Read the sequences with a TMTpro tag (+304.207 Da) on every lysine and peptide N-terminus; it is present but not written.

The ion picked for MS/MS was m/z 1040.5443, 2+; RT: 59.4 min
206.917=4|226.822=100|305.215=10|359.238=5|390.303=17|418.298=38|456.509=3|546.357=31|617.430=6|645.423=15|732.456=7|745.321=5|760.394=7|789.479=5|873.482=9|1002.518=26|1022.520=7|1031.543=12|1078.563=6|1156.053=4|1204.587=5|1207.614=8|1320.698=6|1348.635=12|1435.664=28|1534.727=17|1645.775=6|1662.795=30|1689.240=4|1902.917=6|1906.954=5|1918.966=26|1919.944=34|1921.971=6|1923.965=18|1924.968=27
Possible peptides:
1) IQVSGSSDEIANSELAR 0.65
2) IQVSGSSDEIANSEIAR 0.35
The sequence fits with Ile and with Leu.
Measured neutral mass: 2079.074 Da
Fragment matches (first sequence): b1 = 418.30, b2 = 546.36, y16 = 1662.80, y14 = 1435.66, y9 = 1002.52, y15 = 1534.73, a1 = 390.30, b3 = 645.42, p-H2O++ = 1031.54, y13 = 1348.64, intact tag = 305.22, y8 = 873.48, b9 = 1207.61, y7 = 760.39, b4 = 732.46, b8 = 1078.56, a3 = 617.43, y16-NH3 = 1645.78, b10 = 1320.70, b5 = 789.48, y3 = 359.24, y11 = 1204.59

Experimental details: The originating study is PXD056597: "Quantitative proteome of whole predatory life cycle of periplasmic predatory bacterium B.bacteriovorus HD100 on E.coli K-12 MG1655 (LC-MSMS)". Biological source: Bdellovibrio bacteriovorus HD100. The sample: strain: HD100 and K-12 MG1655; material: cell pellet; genotype: wild type; medium: Ca/HEPES buffer. Proteins were cut into peptides with trypsin. MS/MS acquired on Orbitrap Fusion Lumos.